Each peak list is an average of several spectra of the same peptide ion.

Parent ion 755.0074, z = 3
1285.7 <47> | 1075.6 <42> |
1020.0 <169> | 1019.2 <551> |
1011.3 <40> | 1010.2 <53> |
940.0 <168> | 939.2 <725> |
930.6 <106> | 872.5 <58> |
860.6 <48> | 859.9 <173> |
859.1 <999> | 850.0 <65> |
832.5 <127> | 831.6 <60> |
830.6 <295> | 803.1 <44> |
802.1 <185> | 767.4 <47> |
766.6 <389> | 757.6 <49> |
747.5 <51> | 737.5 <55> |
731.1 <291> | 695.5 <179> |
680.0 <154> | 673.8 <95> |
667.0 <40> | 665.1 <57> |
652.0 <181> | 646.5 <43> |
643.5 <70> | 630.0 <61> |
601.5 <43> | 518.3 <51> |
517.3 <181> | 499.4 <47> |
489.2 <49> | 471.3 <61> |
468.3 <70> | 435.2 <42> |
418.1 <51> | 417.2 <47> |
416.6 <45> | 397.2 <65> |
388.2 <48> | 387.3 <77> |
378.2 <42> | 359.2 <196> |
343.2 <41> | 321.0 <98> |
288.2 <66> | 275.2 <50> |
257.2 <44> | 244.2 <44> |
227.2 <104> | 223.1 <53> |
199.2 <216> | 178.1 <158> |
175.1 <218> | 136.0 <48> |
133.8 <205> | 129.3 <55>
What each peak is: 175.1: y1 +R | 517.3: y4 +EGR | 832.5: y7 +LSD | 652.0: y11²⁺ | 695.5: y12²⁺ +S | 731.1: y13²⁺ +A | 766.6: y14²⁺ +A | 802.1: y15²⁺ +A | 830.6: y16²⁺ +G | 859.1: y17²⁺ +G | 939.2: y18²⁺ +C(cam) | 1019.2: y19²⁺ +C(cam) | 680.0: y19³⁺ | 1075.6: y20²⁺ +L | 227.2: b2 +LL | 387.3: b3 +C(cam) | 499.4: y4-H2O | 850.0: y17-H2O²⁺ | 199.2: a2 | 359.2: a3 | 518.3: y4 iso1
Top hit: LLC(cam)C(cam)GGAAASPEEDLSDEGRR 99%
Modifications: carbamidomethylation on C3 and carbamidomethylation on C4 | Chemical formula: C89H147N29O36S2 | Theoretical neutral mass: 2262.0005 Da | Share of listed intensity explained: 64% | Residues whose order the peaks leave open: P11-D14, L15-D17, E18-R20

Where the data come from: Sample origin: Zea mays. Acquired with HCD fragmentation. Fragments were measured at unit resolution, so match them within 0.5 m/z.